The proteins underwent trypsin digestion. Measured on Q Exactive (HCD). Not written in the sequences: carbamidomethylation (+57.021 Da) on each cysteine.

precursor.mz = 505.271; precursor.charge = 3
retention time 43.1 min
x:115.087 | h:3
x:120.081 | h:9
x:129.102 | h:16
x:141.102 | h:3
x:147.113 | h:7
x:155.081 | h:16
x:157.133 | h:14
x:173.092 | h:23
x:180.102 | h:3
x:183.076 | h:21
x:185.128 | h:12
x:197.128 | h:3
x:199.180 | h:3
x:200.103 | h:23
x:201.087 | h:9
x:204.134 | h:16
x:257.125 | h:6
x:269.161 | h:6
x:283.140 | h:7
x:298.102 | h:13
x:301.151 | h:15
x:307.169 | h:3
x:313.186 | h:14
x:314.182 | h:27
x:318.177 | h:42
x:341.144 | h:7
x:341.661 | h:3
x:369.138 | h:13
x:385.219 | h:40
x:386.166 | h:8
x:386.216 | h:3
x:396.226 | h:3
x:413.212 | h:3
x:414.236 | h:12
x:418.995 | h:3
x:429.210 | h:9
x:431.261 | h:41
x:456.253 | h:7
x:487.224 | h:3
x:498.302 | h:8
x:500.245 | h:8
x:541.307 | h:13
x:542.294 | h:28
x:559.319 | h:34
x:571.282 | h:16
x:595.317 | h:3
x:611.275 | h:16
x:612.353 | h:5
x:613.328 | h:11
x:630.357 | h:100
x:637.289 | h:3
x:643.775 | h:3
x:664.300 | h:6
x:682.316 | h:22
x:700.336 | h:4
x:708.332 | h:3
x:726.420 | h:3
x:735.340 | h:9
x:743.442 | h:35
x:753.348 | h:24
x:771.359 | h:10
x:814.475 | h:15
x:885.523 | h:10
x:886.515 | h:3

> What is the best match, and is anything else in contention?
#1 EADAK[+114.0429]AAIAQLNGK	firm, 99%

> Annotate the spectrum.
147.113 -> y1; 204.134 -> y2; 318.177 -> y3; 431.261 -> y4; 559.319 -> y5; 630.357 -> y6; 743.442 -> y7; 814.475 -> y8; 885.523 -> y9; 201.087 -> b2; 771.359 -> b7; 129.102 -> y1-H2O; 301.151 -> y3-NH3; 414.236 -> y4-NH3; 542.294 -> y5-NH3; 613.328 -> y6-NH3; 307.169 -> y6-NH3^2; 726.420 -> y7-NH3; 183.076 -> b2-H2O; 298.102 -> b3-H2O; 369.138 -> b4-H2O; 611.275 -> b5-H2O; 682.316 -> b6-H2O; 341.661 -> b6-H2O^2; 753.348 -> b7-H2O; 173.092 -> a2; 157.133 -> int. AI-CO; 185.128 -> int. AI; 200.103 -> int. AQ; 313.186 -> int. IAQ; 314.182 -> int. AK[+114.0429]; 385.219 -> int. AK[+114.0429]A; 413.212 -> int. QLNG; 429.210 -> int. DAK[+114.0429]; 456.253 -> int. AK[+114.0429]AA; 498.302 -> int. K[+114.0429]AAI; 500.245 -> int. ADAK[+114.0429]

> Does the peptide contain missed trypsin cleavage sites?
Missed cleavages: none.